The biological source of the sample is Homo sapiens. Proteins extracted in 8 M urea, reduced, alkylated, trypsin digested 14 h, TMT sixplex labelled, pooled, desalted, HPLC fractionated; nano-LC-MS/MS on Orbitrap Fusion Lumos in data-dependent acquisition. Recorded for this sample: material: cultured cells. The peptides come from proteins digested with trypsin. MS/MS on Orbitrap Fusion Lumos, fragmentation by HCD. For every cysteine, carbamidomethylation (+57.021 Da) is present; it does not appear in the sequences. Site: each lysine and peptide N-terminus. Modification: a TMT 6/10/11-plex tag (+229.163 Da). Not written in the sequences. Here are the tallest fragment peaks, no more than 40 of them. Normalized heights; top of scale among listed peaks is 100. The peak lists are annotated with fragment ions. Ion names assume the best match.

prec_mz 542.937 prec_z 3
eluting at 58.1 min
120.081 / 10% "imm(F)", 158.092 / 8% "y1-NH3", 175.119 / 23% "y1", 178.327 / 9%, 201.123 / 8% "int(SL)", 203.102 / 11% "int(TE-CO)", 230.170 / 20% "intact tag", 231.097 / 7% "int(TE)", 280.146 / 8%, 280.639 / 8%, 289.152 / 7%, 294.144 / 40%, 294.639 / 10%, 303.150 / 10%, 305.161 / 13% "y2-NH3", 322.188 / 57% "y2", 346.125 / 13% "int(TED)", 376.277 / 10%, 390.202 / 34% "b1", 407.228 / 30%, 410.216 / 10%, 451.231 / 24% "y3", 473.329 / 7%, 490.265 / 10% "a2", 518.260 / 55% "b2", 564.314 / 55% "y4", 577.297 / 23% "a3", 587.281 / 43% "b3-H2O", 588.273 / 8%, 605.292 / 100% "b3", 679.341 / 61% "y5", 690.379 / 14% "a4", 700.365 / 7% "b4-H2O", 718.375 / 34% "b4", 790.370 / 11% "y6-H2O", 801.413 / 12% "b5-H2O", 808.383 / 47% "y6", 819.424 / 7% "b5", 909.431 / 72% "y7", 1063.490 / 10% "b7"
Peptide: CQSLTEDLEFR, probability 0.99
Molecular formula: C66[13C]4H112N17[15N]O24S
Intensity explained: 84%
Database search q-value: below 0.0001
Protein match: Lamin-B1 (LMNB1, P20700)
Position in protein: 198-208
Organism: Homo sapiens
Residues whose order the peaks leave open: none